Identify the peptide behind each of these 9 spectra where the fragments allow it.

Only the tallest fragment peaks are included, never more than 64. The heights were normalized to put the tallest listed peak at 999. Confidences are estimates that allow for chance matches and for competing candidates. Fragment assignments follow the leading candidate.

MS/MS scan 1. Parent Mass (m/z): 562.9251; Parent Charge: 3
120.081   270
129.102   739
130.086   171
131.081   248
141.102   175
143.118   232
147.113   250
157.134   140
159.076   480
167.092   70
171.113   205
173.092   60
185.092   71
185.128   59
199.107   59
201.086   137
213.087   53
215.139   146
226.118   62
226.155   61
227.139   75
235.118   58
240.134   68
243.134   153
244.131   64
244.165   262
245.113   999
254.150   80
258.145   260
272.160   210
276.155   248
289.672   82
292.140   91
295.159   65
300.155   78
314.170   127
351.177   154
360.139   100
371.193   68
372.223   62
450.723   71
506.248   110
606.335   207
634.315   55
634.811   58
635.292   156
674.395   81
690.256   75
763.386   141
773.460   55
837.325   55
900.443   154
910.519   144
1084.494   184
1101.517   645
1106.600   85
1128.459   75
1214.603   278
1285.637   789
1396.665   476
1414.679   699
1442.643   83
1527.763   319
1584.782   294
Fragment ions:
imm F	120.081
b2-NH3	199.107
y2	245.113
b5-NH3++	295.159
y3	360.139
b5	606.335
b9	1084.494
b12	1442.643
Proposed sequence: KSVPH(+57.02)FSDEDKDPE
How sure: less likely, 30%
Also possible: -
Neutral mass: 1685.753 Da

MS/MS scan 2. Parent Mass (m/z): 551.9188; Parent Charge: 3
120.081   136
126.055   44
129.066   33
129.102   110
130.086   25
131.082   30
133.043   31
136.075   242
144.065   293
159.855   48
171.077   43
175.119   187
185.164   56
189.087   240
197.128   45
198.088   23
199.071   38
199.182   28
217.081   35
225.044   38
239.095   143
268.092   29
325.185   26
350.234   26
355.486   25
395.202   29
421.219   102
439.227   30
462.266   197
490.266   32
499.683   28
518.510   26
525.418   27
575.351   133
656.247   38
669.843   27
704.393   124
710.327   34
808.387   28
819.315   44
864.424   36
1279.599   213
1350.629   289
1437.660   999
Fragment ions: none made
Proposed sequence: unknown
Neutral mass: 1652.735 Da

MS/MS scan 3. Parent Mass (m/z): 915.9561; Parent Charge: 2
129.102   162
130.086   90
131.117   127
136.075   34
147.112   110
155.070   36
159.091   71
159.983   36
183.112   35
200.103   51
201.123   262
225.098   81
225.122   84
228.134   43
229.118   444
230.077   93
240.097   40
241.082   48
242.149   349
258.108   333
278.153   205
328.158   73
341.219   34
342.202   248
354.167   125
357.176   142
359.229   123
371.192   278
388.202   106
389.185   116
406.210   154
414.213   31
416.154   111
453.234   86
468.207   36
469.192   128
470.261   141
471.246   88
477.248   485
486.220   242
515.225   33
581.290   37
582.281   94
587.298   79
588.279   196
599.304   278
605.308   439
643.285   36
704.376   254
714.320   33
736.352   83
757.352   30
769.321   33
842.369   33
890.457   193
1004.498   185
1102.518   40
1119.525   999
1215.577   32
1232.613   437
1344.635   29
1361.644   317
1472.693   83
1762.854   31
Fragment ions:
y1-H2O	129.102
y1-NH3	130.086
y1	147.112
imm W	159.091
QA internal	200.103
a2	201.123
VQ internal	228.134
b2	229.118
N(+0.98)N internal	230.077
QE-H2O internal	240.097
LQ internal	242.149
QE internal	258.108
y2	278.153
b3	342.202
DLQ internal	357.176
LQE internal	371.192
y3-H2O	388.202
y3-NH3	389.185
y3	406.210
WVQ internal	414.213
N(+0.98)NW internal	416.154
b4-NH3	453.234
b4	470.261
y4	477.248
DLQE internal	486.220
N(+0.98)NWV internal	515.225
b5-H2O	581.290
b5-NH3	582.281
y5-NH3	588.279
b5	599.304
y5	605.308
y6	704.376
y12-H2O++	736.352
y7	890.457
y8	1004.498
y9	1119.525
y10-NH3	1215.577
y10	1232.613
y11-NH3	1344.635
y11	1361.644
y12-NH3	1472.693
Proposed sequence: LDLQEIN(+0.98)NWVQAQMK
How sure: almost certain, 98%
Also possible: -
Monoisotopic mass: 1829.8982 Da; Mass error: -0.3 ppm; From protein: Pigment epithelium-derived factor (SERPINF1, P36955); Neutral mass: 1829.898 Da; Order taken from the database: L1-D2

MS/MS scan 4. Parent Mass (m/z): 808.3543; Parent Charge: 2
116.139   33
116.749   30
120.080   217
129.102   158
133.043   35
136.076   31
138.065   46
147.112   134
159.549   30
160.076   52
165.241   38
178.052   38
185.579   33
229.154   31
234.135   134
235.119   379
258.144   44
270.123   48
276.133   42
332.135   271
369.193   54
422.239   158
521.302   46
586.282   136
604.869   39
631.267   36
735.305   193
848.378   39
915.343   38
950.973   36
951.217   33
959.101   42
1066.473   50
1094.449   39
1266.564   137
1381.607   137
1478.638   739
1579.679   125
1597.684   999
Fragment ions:
imm F	120.080
y1-H2O	129.102
y1	147.112
b2	235.119
b3-H2O	332.135
b14++	735.305
y8	848.378
y10	1066.473
y12	1266.564
y13	1381.607
y14	1478.638
Proposed sequence: HPDEAAFFDTASTGK + a sodium ion in place of a proton (+21.982 Da) (site open)
How sure: about even, 40%
Also possible: -
Neutral mass: 1614.694 Da

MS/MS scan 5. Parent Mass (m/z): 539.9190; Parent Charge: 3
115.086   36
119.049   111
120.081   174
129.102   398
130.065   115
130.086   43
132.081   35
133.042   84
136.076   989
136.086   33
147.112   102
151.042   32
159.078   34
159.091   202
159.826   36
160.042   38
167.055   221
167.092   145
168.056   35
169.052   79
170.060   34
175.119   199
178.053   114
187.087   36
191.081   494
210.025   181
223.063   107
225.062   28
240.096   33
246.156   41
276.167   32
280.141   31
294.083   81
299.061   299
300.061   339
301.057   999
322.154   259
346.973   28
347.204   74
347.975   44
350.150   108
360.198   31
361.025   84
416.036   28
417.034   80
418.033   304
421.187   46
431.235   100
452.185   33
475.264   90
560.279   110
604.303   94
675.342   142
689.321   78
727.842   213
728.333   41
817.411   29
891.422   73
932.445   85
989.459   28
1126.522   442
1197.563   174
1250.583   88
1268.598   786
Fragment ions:
imm Y	136.076
imm W	159.091
y1	175.119
a2	322.154
b2	350.150
y3	360.198
b3	421.187
y4	431.235
AAH(+57.02)D internal	452.185
y5	560.279
y6	689.321
y12++	727.842
y7	817.411
y8	932.445
y9	1126.522
y10	1197.563
y11-H2O	1250.583
y11	1268.598
Proposed sequence: YWAAH(+57.02)DKEEAANR
How sure: more likely than not, 70%
Also possible: -
Neutral mass: 1616.735 Da

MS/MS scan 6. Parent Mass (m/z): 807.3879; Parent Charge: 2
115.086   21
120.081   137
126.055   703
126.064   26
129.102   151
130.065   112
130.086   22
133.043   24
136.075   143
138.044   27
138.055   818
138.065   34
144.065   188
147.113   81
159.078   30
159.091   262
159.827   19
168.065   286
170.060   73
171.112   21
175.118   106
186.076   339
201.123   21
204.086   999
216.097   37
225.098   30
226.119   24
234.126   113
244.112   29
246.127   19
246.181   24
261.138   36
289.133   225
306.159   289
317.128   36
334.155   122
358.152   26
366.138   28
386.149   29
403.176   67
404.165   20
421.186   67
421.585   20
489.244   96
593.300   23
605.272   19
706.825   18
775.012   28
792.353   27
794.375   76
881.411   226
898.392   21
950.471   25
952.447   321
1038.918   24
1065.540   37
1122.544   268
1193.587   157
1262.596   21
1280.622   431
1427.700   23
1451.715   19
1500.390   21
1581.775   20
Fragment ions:
imm F	120.081
imm W	159.091
y1	175.118
SAG internal	216.097
a2	306.159
b2	334.155
b3-H2O	403.176
b3	421.186
y3-NH3	489.244
y4	593.300
y6	794.375
y7	881.411
y8	952.447
y9	1065.540
y10	1122.544
y11	1193.587
y12	1280.622
y13	1427.700
Proposed sequence: WFSAGLASNSSW(+31.99)LR
How sure: highly likely, 85%
Also possible: -
Monoisotopic mass: 1612.7634 Da; Mass error: -1.3 ppm; From protein: Prostaglandin-H2 D-isomerase (PTGDS, P41222); Neutral mass: 1612.761 Da; Order taken from the database: N9-S10, S11-L13

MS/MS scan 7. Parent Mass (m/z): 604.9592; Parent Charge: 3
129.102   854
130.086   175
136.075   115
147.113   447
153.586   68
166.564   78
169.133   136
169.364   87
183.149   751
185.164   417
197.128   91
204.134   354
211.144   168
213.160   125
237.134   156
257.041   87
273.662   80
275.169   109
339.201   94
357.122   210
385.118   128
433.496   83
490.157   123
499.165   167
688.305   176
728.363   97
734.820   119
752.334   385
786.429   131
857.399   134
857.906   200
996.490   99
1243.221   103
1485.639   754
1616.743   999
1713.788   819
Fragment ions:
y1-H2O	129.102
y1-NH3	130.086
y1	147.113
a2	169.133
PL-CO internal	183.149
b2	197.128
y2	204.134
PL internal	211.144
PLQ internal	339.201
y11++	688.305
y12++	752.334
y14++	857.399
y14++ isotope	857.906
y12-H2O	1485.639
y13	1616.743
y14	1713.788
Proposed sequence: VPLQQNFQDNQFQGK with a sodium ion in place of a proton (+21.982 Da); the site is not settled
How sure: about even, 40%
Also possible: -
Neutral mass: 1811.856 Da

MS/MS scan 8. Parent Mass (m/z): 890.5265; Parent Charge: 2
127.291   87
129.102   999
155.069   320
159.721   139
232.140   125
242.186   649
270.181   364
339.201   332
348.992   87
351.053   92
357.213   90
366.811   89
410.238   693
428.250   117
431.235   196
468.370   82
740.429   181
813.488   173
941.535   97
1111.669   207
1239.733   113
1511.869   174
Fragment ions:
a1	129.102
y2	232.140
a2	242.186
b2	270.181
b3-H2O	339.201
b3	357.213
b4-H2O	410.238
b4	428.250
y4	431.235
b7	740.429
y8	813.488
Proposed sequence: (+57.02)-VLSALQAVQGLLVAQGR
How sure: more likely than not, 70%
Also possible: -
Neutral mass: 1779.038 Da

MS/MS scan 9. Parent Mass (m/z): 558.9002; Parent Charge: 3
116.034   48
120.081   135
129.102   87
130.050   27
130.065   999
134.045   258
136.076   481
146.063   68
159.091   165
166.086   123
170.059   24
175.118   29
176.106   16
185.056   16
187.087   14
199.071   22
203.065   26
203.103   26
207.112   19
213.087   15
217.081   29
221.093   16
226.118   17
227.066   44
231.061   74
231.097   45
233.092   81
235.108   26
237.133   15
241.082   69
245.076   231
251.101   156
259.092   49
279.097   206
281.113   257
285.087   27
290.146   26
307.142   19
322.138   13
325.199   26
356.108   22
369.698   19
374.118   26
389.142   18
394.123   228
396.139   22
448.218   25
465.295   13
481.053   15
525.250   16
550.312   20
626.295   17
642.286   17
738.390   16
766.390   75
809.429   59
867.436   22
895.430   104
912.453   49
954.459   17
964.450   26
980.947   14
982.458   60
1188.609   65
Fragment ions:
y1-H2O	116.034
y1	134.045
imm W	159.091
y2-H2O	245.076
b3	325.199
y3-H2O	374.118
b8++	448.218
b5	550.312
b11++	642.286
a7	738.390
b7	766.390
a8	867.436
b8	895.430
b9-H2O	964.450
b9	982.458
Proposed sequence: APRPQSEESWDEED
How sure: almost certain, 99%
Also possible: -
Monoisotopic mass: 1673.6805 Da; Mass error: -1.0 ppm; From protein: Secretogranin-1 (CHGB, P05060); Neutral mass: 1673.679 Da; Order taken from the database: A1-R3, P4-Q5, S6-E7, W10-D11

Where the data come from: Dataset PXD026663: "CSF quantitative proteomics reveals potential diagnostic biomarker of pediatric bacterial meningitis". The sample originates from Homo sapiens. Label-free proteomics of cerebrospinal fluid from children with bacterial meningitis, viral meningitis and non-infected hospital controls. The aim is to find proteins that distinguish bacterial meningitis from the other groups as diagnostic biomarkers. Digest: trypsin. The spectra were recorded on Q Exactive. Fragments with a clear isotope pattern were recalculated as singly charged ions.